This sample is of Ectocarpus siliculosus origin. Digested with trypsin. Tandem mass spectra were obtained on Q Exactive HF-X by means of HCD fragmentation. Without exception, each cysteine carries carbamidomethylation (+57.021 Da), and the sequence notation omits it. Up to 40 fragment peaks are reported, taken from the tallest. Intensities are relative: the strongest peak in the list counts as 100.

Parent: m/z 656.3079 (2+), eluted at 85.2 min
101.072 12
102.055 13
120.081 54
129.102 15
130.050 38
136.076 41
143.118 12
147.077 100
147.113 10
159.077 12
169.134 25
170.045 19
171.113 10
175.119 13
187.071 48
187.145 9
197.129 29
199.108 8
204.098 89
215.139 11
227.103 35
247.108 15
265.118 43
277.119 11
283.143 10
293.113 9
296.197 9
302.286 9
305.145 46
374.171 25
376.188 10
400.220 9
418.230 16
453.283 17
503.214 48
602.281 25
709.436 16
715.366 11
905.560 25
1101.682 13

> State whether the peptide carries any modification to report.
None.

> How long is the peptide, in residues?
11 residues long.

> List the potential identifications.
EYPEFEVLTGQ
Confidence: near certain, 98%

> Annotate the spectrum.
imm(Q) 101.07; a1+ 102.06; imm(F) 120.08; y1-NH3+ 130.05; imm(Y) 136.08; y1+ 147.08; TG internal 159.08; y2-NH3+ 187.07; LT-CO internal 187.15; LT-H2O internal 197.13; PE-CO internal 199.11; y2+ 204.10; LT internal 215.14; PE internal 227.10; a2+ 265.12; EF internal 277.12; b2+ 293.11; y3+ 305.15; PEF internal 374.17; FEV internal 376.19; y4-H2O+ 400.22; y4+ 418.23; PEFE internal 503.21; PEFEV internal 602.28; PEFEVL internal 715.37

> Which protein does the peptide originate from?
Acetolactate synthase small subunit (ilvH, D1J7C0), residues 170 to 180.